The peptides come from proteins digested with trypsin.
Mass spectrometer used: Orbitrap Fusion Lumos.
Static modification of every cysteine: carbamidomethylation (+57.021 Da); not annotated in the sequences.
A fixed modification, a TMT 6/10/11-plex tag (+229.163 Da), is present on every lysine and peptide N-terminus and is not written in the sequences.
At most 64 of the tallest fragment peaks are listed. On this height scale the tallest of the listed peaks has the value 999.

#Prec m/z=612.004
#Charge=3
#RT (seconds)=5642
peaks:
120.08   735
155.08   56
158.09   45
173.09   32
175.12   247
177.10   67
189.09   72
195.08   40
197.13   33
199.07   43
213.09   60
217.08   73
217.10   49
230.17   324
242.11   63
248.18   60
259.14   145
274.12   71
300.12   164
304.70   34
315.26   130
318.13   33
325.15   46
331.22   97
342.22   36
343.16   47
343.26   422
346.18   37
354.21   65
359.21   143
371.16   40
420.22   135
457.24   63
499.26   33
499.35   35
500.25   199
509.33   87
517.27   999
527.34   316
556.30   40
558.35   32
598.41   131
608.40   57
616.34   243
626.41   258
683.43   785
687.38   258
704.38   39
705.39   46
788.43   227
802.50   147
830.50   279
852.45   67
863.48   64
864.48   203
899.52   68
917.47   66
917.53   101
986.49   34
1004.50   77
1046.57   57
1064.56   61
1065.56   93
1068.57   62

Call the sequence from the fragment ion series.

Given a precursor m/z of 612.004 and a charge of 3+, the neutral mass equals 1832.990 Da.

Reading from the C-terminal end, the y series starts at water plus a proton (19.018):
y1 175.12: +156.10 = R
y? 420.22: +245.10 = maybe M + N; order not shown
y? 517.27: +97.05 = P
y? 616.34: +99.07 = V
y? 687.38: +71.04 = A
y? 788.43: +101.05 = T
y? 917.47: +129.04 = E
y? 1004.50: +87.03 = S
Whole peptide (MH+) minus the last y ion: 829.50 = a stretch that the mass alone does not identify

b ladder (N-terminus first), start = proton (1.007):
b1 343.26: +342.25 = L/I with the terminal +229.16
b3 527.34: +184.08 = maybe P + S; order not shown
b4 626.41: +99.07 = V
b5 683.43: +57.02 = G
b6 830.50: +147.07 = F
b7 917.53: +87.03 = S
b8 1046.57: +129.04 = E

These steps get as far as L[184.08 Da]VGFSETAVP[245.10 Da]R, leaving the gaps open. L = Leu or Ile.

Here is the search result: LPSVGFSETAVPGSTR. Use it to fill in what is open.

Gap 184.08 -> PS (184.085)
Gap 245.10 -> GST (245.101)
Total: 1832.984 Da calculated, 1832.990 Da from the precursor.

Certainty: 99%
Ions assigned:
175.12	y1
420.22	y4
517.27	y5
259.14	y5^2+
616.34	y6
687.38	y7
788.43	y8
917.47	y9
1004.50	y10
343.26	b1
527.34	b3
626.41	b4
683.43	b5
830.50	b6
917.53	b7
1046.57	b8
158.09	y1-NH3
346.18	y3-NH3
499.26	y5-H2O
500.25	y5-NH3
986.49	y10-H2O
509.33	b3-H2O
608.40	b4-H2O
899.52	b7-H2O
315.26	a1
499.35	a3
598.41	a4
802.50	a6
155.08	internal-PG
173.09	internal-TA
189.09	internal-ST
197.13	internal-VP
199.07	internal-SE-H2O
217.08	internal-SE
242.11	internal-PGS
300.12	internal-SET-H2O
318.13	internal-SET
343.16	internal-PGST
120.08	imm. F
230.17	tag ion